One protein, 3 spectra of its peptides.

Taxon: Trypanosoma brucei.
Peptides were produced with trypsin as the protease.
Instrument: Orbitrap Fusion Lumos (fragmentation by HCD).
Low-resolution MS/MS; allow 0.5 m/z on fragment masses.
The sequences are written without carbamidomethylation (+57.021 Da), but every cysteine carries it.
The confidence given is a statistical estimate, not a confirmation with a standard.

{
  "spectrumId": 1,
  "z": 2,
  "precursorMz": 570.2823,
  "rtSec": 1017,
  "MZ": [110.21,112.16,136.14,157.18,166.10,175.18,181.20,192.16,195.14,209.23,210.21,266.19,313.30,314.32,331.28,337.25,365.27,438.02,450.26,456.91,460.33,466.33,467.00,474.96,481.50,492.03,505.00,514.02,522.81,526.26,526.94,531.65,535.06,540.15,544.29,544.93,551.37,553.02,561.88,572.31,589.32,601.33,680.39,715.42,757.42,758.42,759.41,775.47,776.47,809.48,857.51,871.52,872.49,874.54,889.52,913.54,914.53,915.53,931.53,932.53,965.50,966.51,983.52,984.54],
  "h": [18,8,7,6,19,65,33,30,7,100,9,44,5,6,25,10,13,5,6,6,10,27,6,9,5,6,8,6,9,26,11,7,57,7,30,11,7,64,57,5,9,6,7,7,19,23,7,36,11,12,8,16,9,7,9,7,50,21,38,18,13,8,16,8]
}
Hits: {"AHGVGEEERR": "secure, 99%"}
Peak identities: imm(H) 110.21; y1-H2O 157.18; y1 175.18; a2 181.20; b2-NH3 192.16; b2 209.23; b3 266.19; y2-H2O 313.30; y2-NH3 314.32; y2 331.28; a4 337.25; b4 365.27; y7²⁺ 438.02; y3 460.33; y8²⁺ 466.33; y9²⁺ 535.06; b6 551.37; y4-NH3 572.31; y4 589.32; b7 680.39; y6-H2O 757.42; y6-NH3 758.42; y6-NH3+i 759.41; y6 775.47; y6+i 776.47; b8 809.48; y7-NH3 857.51; y7 874.54; y8-H2O 913.54; y8-NH3 914.53; y8-NH3+i 915.53; y8 931.53; y8+i 932.53; b9 965.50; b9+i 966.51

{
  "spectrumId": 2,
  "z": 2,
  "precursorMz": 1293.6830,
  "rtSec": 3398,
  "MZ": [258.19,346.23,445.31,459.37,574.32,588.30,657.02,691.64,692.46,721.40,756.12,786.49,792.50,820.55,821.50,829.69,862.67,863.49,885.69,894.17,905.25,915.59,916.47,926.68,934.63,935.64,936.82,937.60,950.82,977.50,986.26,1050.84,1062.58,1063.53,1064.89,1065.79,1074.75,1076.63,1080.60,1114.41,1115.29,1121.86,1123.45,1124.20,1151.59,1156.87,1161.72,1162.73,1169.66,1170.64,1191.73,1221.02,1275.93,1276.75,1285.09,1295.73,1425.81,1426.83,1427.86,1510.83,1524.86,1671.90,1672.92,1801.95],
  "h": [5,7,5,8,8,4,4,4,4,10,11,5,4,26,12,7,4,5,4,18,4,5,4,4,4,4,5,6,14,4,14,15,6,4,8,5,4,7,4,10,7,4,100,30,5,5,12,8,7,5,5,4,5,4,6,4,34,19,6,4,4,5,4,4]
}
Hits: {"LLDPPLHEFVPHDAAAQFELAQK": "secure, 99%"}
Peak identities: y2-NH3 258.19; y3 346.23; y4 459.37; y5 588.30; b13²⁺ 756.12; b7 786.49; y7 863.49; b8 915.59; y8 934.63; b9 1062.58; b9+i 1063.53; b19²⁺ 1064.89; y19²⁺ 1074.75; y10 1076.63; y20-H2O²⁺ 1114.41; y20²⁺ 1123.45; b10 1161.72; b10+i 1162.73; y11 1191.73; y13 1425.81; y13+i 1426.83; b13 1510.83; y14 1524.86; y15 1671.90; y15+i 1672.92

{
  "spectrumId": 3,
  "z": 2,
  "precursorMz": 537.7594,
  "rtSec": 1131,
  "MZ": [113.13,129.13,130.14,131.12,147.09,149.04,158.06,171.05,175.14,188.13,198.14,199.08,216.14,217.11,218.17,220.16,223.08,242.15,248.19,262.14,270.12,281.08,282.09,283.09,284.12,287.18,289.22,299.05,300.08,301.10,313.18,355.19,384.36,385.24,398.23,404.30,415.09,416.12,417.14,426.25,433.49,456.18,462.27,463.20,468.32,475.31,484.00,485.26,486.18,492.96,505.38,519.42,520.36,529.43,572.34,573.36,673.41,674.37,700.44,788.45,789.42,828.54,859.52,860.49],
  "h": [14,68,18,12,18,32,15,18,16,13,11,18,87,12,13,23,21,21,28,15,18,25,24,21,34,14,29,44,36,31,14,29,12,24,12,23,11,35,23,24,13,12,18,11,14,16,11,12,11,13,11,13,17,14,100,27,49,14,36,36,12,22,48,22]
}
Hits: {"TNADTPADAAK": "secure, 99%"}
Peak identities: y1-H2O 129.13; y1 147.09; a2 188.13; b2-H2O 198.14; b2-NH3 199.08; b2 216.14; y2 218.17; b3-NH3 270.12; b3 287.18; y3 289.22; b4-NH3 385.24; y4 404.30; y5 475.31; b5-H2O 485.26; y6 572.34; y6+i 573.36; y7 673.41; y7+i 674.37; y8 788.45; y8+i 789.42; y9 859.52; y9+i 860.49

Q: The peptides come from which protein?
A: Pyruvate, phosphate dikinase (Tb11.02.4150, Q385E1).

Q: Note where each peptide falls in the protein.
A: AHGVGEEERR (307-316), TNADTPADAAK (564-574), LLDPPLHEFVPHDAAAQFELAQK (644-666).

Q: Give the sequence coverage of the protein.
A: In residues: 44 of 913, or 5%.